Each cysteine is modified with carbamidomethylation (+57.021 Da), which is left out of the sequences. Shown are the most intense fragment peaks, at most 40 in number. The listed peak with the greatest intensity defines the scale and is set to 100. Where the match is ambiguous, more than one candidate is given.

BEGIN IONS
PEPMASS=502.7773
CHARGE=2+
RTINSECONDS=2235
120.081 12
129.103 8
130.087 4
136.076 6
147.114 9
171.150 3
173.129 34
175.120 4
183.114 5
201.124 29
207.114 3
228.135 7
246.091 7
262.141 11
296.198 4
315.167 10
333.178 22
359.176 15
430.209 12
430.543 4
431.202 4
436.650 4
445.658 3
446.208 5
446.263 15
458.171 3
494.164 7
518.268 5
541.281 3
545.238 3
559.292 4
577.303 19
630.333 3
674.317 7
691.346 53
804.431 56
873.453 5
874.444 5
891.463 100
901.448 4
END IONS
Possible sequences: {"ISINMLADK": "secure, 99%"}
PTMs: none | Formula: C43H77N11O14S | Calculated monoisotopic mass: 1003.5372 Da | Matched intensity: 84% | Bond coverage: 8 of 8 | Protein: Eukaryotic translation initiation factor 3 subunit E (EIF3E, P60228) | Residues: 351-359 | Taxon: Homo sapiens | Observed mass: 1003.540 Da | Order not shown by the fragments: none
Peak labels: y1-H2O at 129.10; y1-NH3 at 130.09; y1 at 147.11; a2 at 173.13; b2-H2O at 183.11; b2 at 201.12; int. IN at 228.14; int. NM at 246.09; y2 at 262.14; b3-H2O at 296.20; y3-H2O at 315.17; y3 at 333.18; int. INM at 359.18; int. SINM at 446.21; y4 at 446.26; b5-H2O at 541.28; b5 at 559.29; y5 at 577.30; y6-NH3 at 674.32; y6 at 691.35; y7 at 804.43; y8-H2O at 873.45; y8-NH3 at 874.44; y8 at 891.46

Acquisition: The sample originates from Homo sapiens. Note that fragmentation was by HCD.